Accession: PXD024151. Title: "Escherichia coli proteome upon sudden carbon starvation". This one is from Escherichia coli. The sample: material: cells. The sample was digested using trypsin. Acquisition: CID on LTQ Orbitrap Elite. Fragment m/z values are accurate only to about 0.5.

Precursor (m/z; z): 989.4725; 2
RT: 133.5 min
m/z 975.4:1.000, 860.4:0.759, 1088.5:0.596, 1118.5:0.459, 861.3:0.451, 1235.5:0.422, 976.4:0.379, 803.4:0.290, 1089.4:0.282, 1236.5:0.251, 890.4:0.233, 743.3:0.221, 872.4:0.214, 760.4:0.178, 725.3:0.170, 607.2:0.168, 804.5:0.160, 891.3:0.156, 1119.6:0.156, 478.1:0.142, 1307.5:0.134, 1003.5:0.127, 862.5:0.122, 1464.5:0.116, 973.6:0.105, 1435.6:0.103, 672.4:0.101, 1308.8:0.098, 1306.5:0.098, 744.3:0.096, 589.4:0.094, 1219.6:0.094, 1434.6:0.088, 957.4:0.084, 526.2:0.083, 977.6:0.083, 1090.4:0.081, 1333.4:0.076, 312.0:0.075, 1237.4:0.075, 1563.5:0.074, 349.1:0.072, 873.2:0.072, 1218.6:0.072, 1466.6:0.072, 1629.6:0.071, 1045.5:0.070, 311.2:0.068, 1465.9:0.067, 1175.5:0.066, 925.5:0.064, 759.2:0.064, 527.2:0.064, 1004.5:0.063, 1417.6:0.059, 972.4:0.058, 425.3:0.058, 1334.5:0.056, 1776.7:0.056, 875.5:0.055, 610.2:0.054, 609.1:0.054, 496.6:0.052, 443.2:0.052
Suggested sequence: LTAEEQAFLDGPVEEACR (99%)
PTMs: none
Calculated monoisotopic mass: 1976.9150 Da
Error: +7.8 ppm
Backbone bonds with an ion: 11 of 17
Protein's organism: Escherichia coli
Measured neutral mass: 1976.930 Da
Order taken from the database: L1-E4, P12-V13, A16-R18
Labelled peaks:
m/z 975.4:1.000 [y9], 860.4:0.759 [y8], 1088.5:0.596 [y10], 1118.5:0.459 [b10], 861.3:0.451 [y8 M+1], 1235.5:0.422 [y11], 976.4:0.379 [y9 M+1], 803.4:0.290 [y7], 1089.4:0.282 [y10 M+1], 1236.5:0.251 [y11 M+1], 890.4:0.233 [b8], 743.3:0.221 [b7], 872.4:0.214 [b8-H2O], 760.4:0.178 [?], 725.3:0.170 [b7-H2O], 607.2:0.168 [y5], 804.5:0.160 [y7 M+1], 891.3:0.156 [b8 M+1], 1119.6:0.156 [b10 M+1], 478.1:0.142 [y4], 1307.5:0.134 [?], 1003.5:0.127 [b9], 862.5:0.122 [?], 1464.5:0.116 [?], 973.6:0.105 [?], 1435.6:0.103 [?], 672.4:0.101 [b6], 1308.8:0.098 [?], 1306.5:0.098 [y12], 744.3:0.096 [b7 M+1], 589.4:0.094 [?], 1219.6:0.094 [?], 1434.6:0.088 [y13], 957.4:0.084 [y9-H2O], 526.2:0.083 [b5-H2O], 977.6:0.083 [?], 1090.4:0.081 [?], 1333.4:0.076 [?], 312.0:0.075 [?], 1237.4:0.075 [?], 1563.5:0.074 [y14], 349.1:0.072 [y3], 873.2:0.072 [b8-H2O M+1], 1218.6:0.072 [y11-NH3], 1466.6:0.072 [?], 1629.6:0.071 [b15], 1045.5:0.070 [?], 311.2:0.068 [?], 1465.9:0.067 [?], 1175.5:0.066 [b11], 925.5:0.064 [?], 759.2:0.064 [?], 527.2:0.064 [?], 1004.5:0.063 [b9 M+1], 1417.6:0.059 [y13-NH3], 972.4:0.058 [?], 425.3:0.058 [?], 1334.5:0.056 [?], 1776.7:0.056 [?], 875.5:0.055 [?], 610.2:0.054 [?], 609.1:0.054 [?], 496.6:0.052 [?], 443.2:0.052 [?]